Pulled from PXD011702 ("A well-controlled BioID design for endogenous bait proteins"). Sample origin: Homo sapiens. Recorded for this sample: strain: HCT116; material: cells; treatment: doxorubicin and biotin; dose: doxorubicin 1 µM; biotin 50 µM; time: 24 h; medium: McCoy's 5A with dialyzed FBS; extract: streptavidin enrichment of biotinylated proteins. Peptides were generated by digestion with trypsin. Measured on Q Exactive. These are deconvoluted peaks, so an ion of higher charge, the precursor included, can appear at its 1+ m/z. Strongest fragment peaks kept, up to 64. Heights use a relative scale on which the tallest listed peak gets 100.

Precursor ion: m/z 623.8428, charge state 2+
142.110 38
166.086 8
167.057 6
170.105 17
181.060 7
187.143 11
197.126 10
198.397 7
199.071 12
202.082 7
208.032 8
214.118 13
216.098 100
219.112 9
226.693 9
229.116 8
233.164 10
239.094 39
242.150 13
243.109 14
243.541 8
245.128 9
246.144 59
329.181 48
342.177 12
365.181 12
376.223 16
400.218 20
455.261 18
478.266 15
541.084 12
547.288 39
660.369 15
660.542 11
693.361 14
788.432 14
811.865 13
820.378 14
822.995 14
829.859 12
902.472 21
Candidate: TNIAFLQNVLN
Assignment confidence: 99%
PTMs: none
Mass error: -0.6 ppm
Bond coverage: 8 of 10
Identified fragments:
| m/z | ion |
|---|---|
| 216.098 | b2 |
| 246.144 | y2 |
| 329.181 | b3 |
| 547.288 | b5 |
| 902.472 | b8 |
| 400.218 | b4 |
| 455.261 | internal LQNV |
| 660.369 | b6 |
| 243.109 | internal QN |
| 788.432 | b7 |
| 214.118 | internal NV |
| 242.150 | internal LQ |
| 199.071 | b2-NH3 |
| 342.177 | internal QNV |
| 219.112 | internal AF |
| 229.116 | y2-NH3 |